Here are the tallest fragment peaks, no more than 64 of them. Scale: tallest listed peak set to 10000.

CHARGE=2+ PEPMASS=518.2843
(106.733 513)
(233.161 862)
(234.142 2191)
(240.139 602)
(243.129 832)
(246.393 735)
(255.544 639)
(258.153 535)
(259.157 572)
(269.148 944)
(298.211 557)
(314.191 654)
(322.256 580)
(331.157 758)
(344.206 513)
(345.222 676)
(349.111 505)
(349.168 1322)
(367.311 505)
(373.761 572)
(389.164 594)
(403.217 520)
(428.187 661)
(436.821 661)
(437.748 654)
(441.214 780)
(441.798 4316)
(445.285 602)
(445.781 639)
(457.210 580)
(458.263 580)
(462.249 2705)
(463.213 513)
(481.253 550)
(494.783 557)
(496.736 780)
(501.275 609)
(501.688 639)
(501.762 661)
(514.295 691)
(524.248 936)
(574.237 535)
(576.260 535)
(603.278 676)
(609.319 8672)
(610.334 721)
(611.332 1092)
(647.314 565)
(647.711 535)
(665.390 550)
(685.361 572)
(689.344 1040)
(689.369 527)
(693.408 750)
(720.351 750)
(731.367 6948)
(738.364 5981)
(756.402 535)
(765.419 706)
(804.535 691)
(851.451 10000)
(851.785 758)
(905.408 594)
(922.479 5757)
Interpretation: IALEFLDSK, probability 0.99
Chemical formula: C48H78N10O15
Mass error: -10.4 ppm
Share of listed intensity explained: 47%
Cleavages seen: 7 of 8
Matched peaks: 234.142 is y(2); 298.211 is b(3); 331.157 is y(3)-H2O; 349.168 is y(3); 462.249 is y(4); 463.213 is int(FLDS); 609.319 is y(5); 720.351 is y(6)-H2O; 738.364 is y(6); 851.451 is y(7); 922.479 is y(8)

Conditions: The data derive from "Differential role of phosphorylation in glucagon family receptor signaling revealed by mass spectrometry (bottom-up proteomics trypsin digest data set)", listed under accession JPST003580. The sample was obtained from Homo sapiens. Sample details: strain: FreeStyle 293-F; material: cells; treatment: vehicle (DMSO); time: 10 min. Protease: trypsin.